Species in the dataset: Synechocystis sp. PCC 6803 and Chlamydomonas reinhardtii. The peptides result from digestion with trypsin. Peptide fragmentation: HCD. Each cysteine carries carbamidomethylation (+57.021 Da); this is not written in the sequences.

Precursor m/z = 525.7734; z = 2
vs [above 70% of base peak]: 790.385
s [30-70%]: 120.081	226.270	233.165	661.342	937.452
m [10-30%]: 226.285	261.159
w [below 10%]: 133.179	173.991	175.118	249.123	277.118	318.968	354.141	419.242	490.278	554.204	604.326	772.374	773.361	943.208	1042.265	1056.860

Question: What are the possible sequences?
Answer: IFEGNALMR
Assignment confidence: 0.99

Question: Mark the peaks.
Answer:
| m/z | ion |
|---|---|
| 790.385 | y7 |
| 120.081 | imm(F) |
| 937.452 | y8 |
| 661.342 | y6 |
| 233.165 | a2 |
| 261.159 | b2 |
| 175.118 | y1 |
| 277.118 | int. FE |
| 772.374 | y7-H2O |
| 604.326 | y5 |
| 249.123 | int. FE-CO |
| 490.278 | y4 |
| 773.361 | y7-NH3 |
| 419.242 | y3 |

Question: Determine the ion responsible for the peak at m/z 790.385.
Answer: The signal at m/z 790.385 corresponds to y7, namely the last 7 residues (EGNALMR), charge 1+.

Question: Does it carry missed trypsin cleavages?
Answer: Missed cleavages: none.

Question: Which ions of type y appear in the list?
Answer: y1, y3, y4, y5, y6, y7 and y8.

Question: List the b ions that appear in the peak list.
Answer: b2.